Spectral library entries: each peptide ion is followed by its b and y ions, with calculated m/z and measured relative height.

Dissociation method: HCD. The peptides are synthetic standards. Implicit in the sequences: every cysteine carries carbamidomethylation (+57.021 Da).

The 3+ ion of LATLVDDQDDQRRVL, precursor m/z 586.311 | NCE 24
132.1019,10 y(1)+
185.1284,410 b(2)+
286.1761,180 b(3)+
336.2192,80 y(5)++
393.7327,30 y(6)++
399.2602,30 b(4)+
498.3286,10 b(5)+
515.2755,110 y(8)++
572.7889,130 y(9)++
630.3024,440 y(10)++
671.4311,20 y(5)+
679.8366,929 y(11)++
736.3786,340 y(12)++
786.9025,999 y(13)++
813.4157,60 b(14)++
822.4210,280 y(14)++

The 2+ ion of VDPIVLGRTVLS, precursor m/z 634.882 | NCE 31
106.0499,20 y(1)+
215.1026,140 b(2)+
219.1339,180 y(2)+
312.1554,190 b(3)+
425.2395,230 b(4)+
476.2847,30 b(9)++
524.3079,130 b(5)+
527.8346,639 y(10)++
575.3511,40 y(5)+
632.3726,659 y(6)+
637.3920,70 b(6)+
745.4567,779 y(7)+
844.5251,999 y(8)+
850.5145,20 b(8)+
951.5622,70 b(9)+
957.6091,150 y(9)+
1050.6306,160 b(10)+
1054.6619,210 y(10)+

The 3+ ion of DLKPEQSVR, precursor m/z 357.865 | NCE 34
175.1190,739 y(1)+
181.1133,20 y(3)++
229.1183,70 b(2)+
274.1874,290 y(2)+
358.1903,310 y(6)++
361.2194,999 y(3)+
422.2378,260 y(7)++
454.2660,60 b(4)+
489.2780,310 y(4)+
618.3206,210 y(5)+
715.3734,509 y(6)+

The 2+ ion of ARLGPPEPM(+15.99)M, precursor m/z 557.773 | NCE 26
150.0583,30 y(1)+
228.1455,30 b(2)+
296.6819,20 b(6)++
297.0937,40 y(2)+
341.2296,20 b(3)+
361.2032,20 b(7)++
394.1465,739 y(3)+
398.2510,70 b(4)+
409.7296,90 b(8)++
483.2473,160 b(9)++
495.3038,30 b(5)+
592.3566,20 b(6)+
620.2418,10 y(5)+
717.2946,60 y(6)+
721.3992,999 b(7)+
774.3161,20 y(7)+
818.4519,20 b(8)+
887.4001,20 y(8)+
965.4873,50 b(9)+

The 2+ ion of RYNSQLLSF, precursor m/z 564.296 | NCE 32
166.0863,549 y(1)+
253.1183,659 y(2)+
261.1270,20 b(4)++
325.1562,70 b(5)++
366.2024,30 y(3)+
381.6983,60 b(6)++
434.2146,50 b(3)+
481.7563,40 b(8)++
521.2466,50 b(4)+
649.3052,689 b(5)+
762.3893,999 b(6)+
875.4734,709 b(7)+
962.5054,190 b(8)+

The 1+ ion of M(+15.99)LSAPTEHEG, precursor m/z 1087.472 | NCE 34
261.1267,270 b(2)+
342.1408,759 y(3)+
348.1588,110 b(3)+
419.1959,60 b(4)+
471.1834,170 y(4)+
669.2839,999 y(6)+
740.3210,190 y(7)+
827.3530,150 y(8)+
940.4371,100 y(9)+
1012.4404,50 b(9)+

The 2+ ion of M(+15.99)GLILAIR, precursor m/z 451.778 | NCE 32
175.1190,200 y(1)+
205.0641,370 b(2)+
288.2030,60 y(2)+
318.1482,450 b(3)+
359.2401,320 y(3)+
431.2323,20 b(4)+
472.3242,759 y(4)+
585.4083,999 y(5)+
698.4923,190 y(6)+
755.5138,260 y(7)+

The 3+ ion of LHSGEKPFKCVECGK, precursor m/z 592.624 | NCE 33
147.1128,140 y(1)+
204.1343,160 y(2)+
251.1503,849 b(2)+
338.1823,50 b(3)+
364.1649,200 y(3)+
440.7044,40 y(7)++
493.2075,160 y(4)+
514.2386,40 y(8)++
524.2463,30 b(5)+
562.7650,100 y(9)++
592.2759,939 y(5)+
592.7977,460 b(10)++
626.8125,170 y(10)++
719.8445,140 y(12)++
752.3066,220 y(6)+
763.3605,999 y(13)++
831.8900,40 y(14)++
880.4016,110 y(7)+
1027.4700,70 y(8)+
1124.5227,320 y(9)+

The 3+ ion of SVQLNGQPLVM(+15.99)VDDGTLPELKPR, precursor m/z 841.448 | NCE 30
175.1190,40 y(1)+
187.1077,180 b(2)+
272.1717,200 y(2)+
315.1663,519 b(3)+
370.2267,90 y(6)++
400.2667,90 y(3)+
426.7687,20 y(7)++
428.2504,110 b(4)+
505.8033,30 y(9)++
513.3508,70 y(4)+
542.2933,30 b(5)+
563.3168,30 y(10)++
599.3148,50 b(6)+
620.8303,30 y(11)++
670.3644,30 y(12)++
727.3734,30 b(7)+
739.4461,470 y(6)+
743.8821,70 y(13)++
793.4163,80 y(14)++
849.9584,30 y(15)++
852.5302,60 y(7)+
898.4847,999 y(16)++
991.0248,190 y(18)++
1010.5993,180 y(9)+
1048.0463,230 y(19)++
1104.5883,180 y(20)++
1125.6262,100 y(10)+
1168.6176,40 y(21)++
1240.6532,150 y(11)+
1339.7216,110 y(12)+
1486.7570,100 y(13)+
1795.9623,30 y(16)+

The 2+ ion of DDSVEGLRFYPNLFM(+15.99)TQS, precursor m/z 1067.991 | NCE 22
234.1084,170 y(2)+
318.0932,30 b(3)+
335.1561,360 y(3)+
417.1616,40 b(4)+
482.1915,310 y(4)+
546.2042,60 b(5)+
603.2256,20 b(6)+
629.2599,280 y(5)+
697.3228,20 b(12)++
716.3098,60 b(7)+
742.3440,60 y(6)+
753.8648,70 b(13)++
795.3927,10 y(13)++
827.3990,90 b(14)++
856.3869,30 y(7)+
859.9140,40 y(14)++
872.4108,140 b(8)+
900.9167,220 b(15)++
909.4482,20 y(15)++
951.4406,150 b(16)++
953.4397,959 y(8)+
1015.4698,250 b(17)++
1019.4792,160 b(9)+
1116.5031,100 y(9)+
1182.5426,999 b(10)+
1263.5714,30 y(10)+
1279.5953,20 b(11)+
1393.6383,30 b(12)+
1419.6726,20 y(11)+
1506.7223,20 b(13)+

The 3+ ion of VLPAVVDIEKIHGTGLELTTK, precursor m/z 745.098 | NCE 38
147.1128,650 y(1)+
213.1598,460 b(2)+
248.1605,666 y(2)+
310.2125,79 b(3)+
349.2082,507 y(3)+
462.2922,396 y(4)+
528.7878,270 y(10)++
585.3299,159 y(11)++
591.3348,206 y(5)+
649.3774,190 y(12)++
704.4189,48 y(6)+
713.8986,79 y(13)++
761.4404,238 y(7)+
770.4407,159 y(14)++
827.9542,396 y(15)++
862.4880,222 y(8)+
877.4883,333 y(16)++
919.5095,888 y(9)+
927.0226,222 y(17)++
962.5411,174 y(18)++
1011.0675,79 y(19)++
1056.5684,999 y(10)+
1169.6525,380 y(11)+
1297.7474,63 y(12)+
1426.7900,127 y(13)+

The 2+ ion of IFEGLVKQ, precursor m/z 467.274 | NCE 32
147.0764,250 y(1)+
261.1598,410 b(2)+
275.1714,999 y(2)+
374.2398,300 y(3)+
390.2024,30 b(3)+
410.7318,30 y(7)++
447.2238,200 b(4)+
487.3239,60 y(4)+
544.3453,460 y(5)+
560.3079,10 b(5)+
673.3879,689 y(6)+
820.4564,519 y(7)+

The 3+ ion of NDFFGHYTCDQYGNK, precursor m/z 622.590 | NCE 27
147.1128,50 y(1)+
230.0771,440 b(2)+
261.1557,60 y(2)+
318.1772,150 y(3)+
377.1456,190 b(3)+
481.2405,210 y(4)+
609.2991,100 y(5)+
643.2670,250 y(10)++
671.7776,430 y(11)++
724.3260,160 y(6)+
745.3119,899 y(12)++
818.8461,999 y(13)++
876.3596,350 y(14)++
881.3577,260 b(7)+
884.3567,150 y(7)+
985.4044,190 y(8)+
1148.4677,210 y(9)+
1342.5481,20 y(11)+

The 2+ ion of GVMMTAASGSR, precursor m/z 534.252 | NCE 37
157.0972,270 b(2)+
175.1190,140 y(1)+
288.1376,200 b(3)+
319.1725,80 y(3)+
406.2045,210 y(4)+
477.2416,370 y(5)+
548.2787,539 y(6)+
649.3264,999 y(7)+
780.3669,559 y(8)+
893.3856,50 b(10)+
911.4073,300 y(9)+